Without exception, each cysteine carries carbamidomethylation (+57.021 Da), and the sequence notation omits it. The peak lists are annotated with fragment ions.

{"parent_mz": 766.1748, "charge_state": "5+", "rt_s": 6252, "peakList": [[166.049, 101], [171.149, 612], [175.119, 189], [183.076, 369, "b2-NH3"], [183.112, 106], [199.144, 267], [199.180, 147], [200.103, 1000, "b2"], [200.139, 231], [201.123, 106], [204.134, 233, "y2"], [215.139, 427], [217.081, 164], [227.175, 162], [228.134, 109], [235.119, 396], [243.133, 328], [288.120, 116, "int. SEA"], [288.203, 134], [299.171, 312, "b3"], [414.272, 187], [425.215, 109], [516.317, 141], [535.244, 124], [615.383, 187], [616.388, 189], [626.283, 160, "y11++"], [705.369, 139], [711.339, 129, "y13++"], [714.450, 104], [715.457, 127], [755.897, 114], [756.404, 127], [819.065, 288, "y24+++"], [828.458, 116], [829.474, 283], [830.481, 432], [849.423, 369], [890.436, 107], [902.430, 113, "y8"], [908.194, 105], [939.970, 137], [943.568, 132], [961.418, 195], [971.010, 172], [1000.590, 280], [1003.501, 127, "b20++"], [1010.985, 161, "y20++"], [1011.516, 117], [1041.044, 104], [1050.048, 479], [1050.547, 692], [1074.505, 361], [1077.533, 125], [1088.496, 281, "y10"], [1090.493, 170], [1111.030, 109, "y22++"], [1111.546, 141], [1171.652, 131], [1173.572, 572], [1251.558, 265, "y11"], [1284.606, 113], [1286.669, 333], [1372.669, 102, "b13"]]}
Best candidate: AQVLSGLRSDETDPHSIAGAALSEAVYGEHPYATEGK
Confidence: high
Not ruled out: nothing close
Modified residues: none
Chemical formula: C165H256N46O59
Calculated monoisotopic mass: 3825.8446 Da
Precursor mass error: -1.8 ppm
Intensity explained: 26%
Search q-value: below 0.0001
Source protein: Peptidase, M16 family (SPO3370, Q5LN42)
Taxon: Ruegeria pomeroyi
Order taken from the database: A1-Q2, L4-D13, P14-H15, S16-I17, A18-A20, A21-E24, A25-V26, G28-E29, H30-E35, G36-K37

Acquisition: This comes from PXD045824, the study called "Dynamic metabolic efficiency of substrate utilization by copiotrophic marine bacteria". Species listed for the study: Alteromonas macleodii and Ruegeria pomeroyi DSS-3. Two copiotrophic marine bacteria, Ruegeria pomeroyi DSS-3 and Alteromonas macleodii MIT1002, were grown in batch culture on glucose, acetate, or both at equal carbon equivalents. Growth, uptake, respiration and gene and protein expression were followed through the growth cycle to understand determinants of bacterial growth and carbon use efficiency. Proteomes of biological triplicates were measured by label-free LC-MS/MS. Conditions of this sample: strain: DSS-3; material: cells; medium: acetate. The digest was prepared with trypsin. Source instrument: Orbitrap Fusion.